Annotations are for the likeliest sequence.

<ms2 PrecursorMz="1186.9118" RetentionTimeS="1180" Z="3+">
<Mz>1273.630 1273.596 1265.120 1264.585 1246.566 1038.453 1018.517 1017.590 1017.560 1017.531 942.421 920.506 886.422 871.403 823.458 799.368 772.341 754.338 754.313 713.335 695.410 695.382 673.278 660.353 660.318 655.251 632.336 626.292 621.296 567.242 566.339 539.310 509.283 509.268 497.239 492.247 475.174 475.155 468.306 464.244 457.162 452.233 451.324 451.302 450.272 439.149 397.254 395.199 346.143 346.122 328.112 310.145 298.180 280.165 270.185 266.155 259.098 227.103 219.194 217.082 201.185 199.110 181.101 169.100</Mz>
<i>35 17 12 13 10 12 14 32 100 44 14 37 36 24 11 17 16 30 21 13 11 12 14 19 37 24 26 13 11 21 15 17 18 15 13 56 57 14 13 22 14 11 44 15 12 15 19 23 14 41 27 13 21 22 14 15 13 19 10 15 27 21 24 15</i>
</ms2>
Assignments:
451.324,y1
566.339,y2
695.382,y3
823.458,y4
920.506,y5
1017.560,y6
509.283,y6(2+)
1273.630,y21(2+)
217.082,b2
346.122,b3
475.174,b4
673.278,b6
772.341,b7
871.403,b8
942.421,b9
452.233,y5-NH3(2+)
886.422,y13-H2O(2+)
1264.585,y21-H2O(2+)
1265.120,y21-NH3(2+)
328.112,b3-H2O
457.162,b4-H2O
655.251,b6-H2O
754.313,b7-H2O
169.100,internal AP
181.101,internal PT-H2O
199.110,internal PT
227.103,internal EP
259.098,internal EE
266.155,internal APP
270.185,internal VVA
280.165,internal PTV-H2O
298.180,internal PTV
395.199,internal PAPE
492.247,internal PPAPE
567.242,internal PPQED
621.296,internal PEPAPE
Peptide: [Acetyl]-SSEEPTVVAAPPAPEPAPEPTTNTEPPQEDK[iTRAQ8plex] - 0.90
Modifications: acetylation on the N-terminus and an iTRAQ 8-plex tag on K31
Precursor mass error: -1.9 ppm
Explained intensity: 63%
Cleavages seen: 14 of 30
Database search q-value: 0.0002
Source protein: H15 domain-containing protein (Ahy_B03g068296, A0A445A9E9)
Position in protein: 2-32

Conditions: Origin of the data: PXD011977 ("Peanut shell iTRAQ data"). Origin (species): Arachis hypogaea. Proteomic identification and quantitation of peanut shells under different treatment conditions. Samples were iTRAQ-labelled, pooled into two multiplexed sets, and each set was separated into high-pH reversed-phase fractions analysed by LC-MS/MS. Recorded for this sample: run type: fraction series; material: shell; extract: high-pH reversed-phase peptide fraction; itraq channels: mixed treatment conditions. Proteins were subjected to digestion with trypsin. The mass spectrometer used for acquisition was TripleTOF 5600.